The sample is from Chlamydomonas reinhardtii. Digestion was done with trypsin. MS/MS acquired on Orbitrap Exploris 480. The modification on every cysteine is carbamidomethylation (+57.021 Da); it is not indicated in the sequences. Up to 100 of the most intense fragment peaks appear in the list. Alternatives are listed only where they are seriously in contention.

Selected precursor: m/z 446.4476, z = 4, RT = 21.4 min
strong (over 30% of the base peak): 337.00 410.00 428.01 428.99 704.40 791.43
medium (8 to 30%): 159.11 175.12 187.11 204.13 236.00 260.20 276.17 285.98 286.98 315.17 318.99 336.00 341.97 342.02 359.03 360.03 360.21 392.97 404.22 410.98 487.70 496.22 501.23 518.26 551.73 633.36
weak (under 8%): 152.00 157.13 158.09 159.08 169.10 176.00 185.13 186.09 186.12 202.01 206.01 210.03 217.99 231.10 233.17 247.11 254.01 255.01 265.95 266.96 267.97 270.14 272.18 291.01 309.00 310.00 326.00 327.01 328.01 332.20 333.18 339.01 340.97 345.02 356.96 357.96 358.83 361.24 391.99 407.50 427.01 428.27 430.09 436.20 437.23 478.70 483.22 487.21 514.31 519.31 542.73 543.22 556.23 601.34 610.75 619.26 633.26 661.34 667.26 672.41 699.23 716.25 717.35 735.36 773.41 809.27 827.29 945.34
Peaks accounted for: {"204.13": "y2 +GK", "333.18": "y3 +E", "404.22": "y4 +A", "518.26": "y5 +N", "276.17": "b2 +FK", "436.20": "b3 +C", "487.70": "b8++", "551.73": "b9++ +Q", "633.26": "b10++ +Y", "186.12": "y2-H2O", "187.11": "y2-NH3", "315.17": "y3-H2O", "501.23": "y5-NH3", "478.70": "b8-H2O++", "542.73": "b9-H2O++", "543.22": "b9-NH3++"}
Sequence: FKCPCHGSQYNAEGK
Match probability: 90%
Alternatives: -
Modified residues: only the fixed ones
Elemental formula: C75H111N23O24S2
Calculated mass: 1781.7614 Da
Bond coverage: 8 of 14
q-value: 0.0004
Precursor neutral mass: 1781.761 Da
Order not shown by the fragments: F1-K2, P4-S8, G14-K15